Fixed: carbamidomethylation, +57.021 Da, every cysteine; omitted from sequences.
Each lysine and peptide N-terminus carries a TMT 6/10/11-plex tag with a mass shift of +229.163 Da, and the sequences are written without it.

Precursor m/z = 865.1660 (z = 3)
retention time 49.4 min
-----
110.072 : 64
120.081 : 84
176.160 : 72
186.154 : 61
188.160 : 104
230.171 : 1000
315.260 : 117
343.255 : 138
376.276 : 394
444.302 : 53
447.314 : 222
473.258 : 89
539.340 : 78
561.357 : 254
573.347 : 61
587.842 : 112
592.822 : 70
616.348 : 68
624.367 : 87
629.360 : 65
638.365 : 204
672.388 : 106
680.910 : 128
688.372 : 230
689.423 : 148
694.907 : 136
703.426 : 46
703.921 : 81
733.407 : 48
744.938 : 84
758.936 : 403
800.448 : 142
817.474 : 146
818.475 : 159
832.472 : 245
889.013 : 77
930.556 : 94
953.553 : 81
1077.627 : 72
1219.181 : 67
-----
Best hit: LTEDKETLQFLQQNAK (high)
Molecular formula: C107[13C]12H196N25[15N]3O35
Calculated mass: 2592.4732 Da
Precursor error: +1.2 ppm
Cleavages seen: 13 of 15
From protein: Gamma-tubulin complex component 2 (Tubgcp2, Q921G8)
Precursor neutral mass: 2592.476 Da
Order not fixed by the main ion series: K5-E6
Annotated peaks: immonium F 120.081 | cleaved tag 230.171 | a1 315.260 | b1 343.255 | y1 376.276 | b2 444.302 | y2 447.314 | y3 561.357 | b3 573.347 | b6^2 587.842 | b7-18^2 629.360 | b7^2 638.365 | y4-17 672.388 | b4 688.372 | b8^2 694.907 | b9^2 758.936 | y5-17 800.448 | y5 817.474 | b10^2 832.472 | b11^2 889.013 | y6 930.556 | y7 1077.627

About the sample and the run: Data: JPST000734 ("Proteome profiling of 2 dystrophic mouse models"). Species: Mus musculus. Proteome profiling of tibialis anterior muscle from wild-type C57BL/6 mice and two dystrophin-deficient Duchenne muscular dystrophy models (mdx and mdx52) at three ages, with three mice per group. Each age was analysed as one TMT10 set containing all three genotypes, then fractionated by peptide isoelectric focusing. Experimental condition: strain: C57BL/6 background; material: tibialis anterior muscle; health: mixed: healthy and Duchenne muscular dystrophy models; time: 16 weeks of age; multiplexed genotypes: wild type, mdx, mdx52 (3 mice each); fraction: IEF fraction 64. The protein sample was treated with trypsin for digestion. MS2 spectra: HCD, acquired on Q Exactive.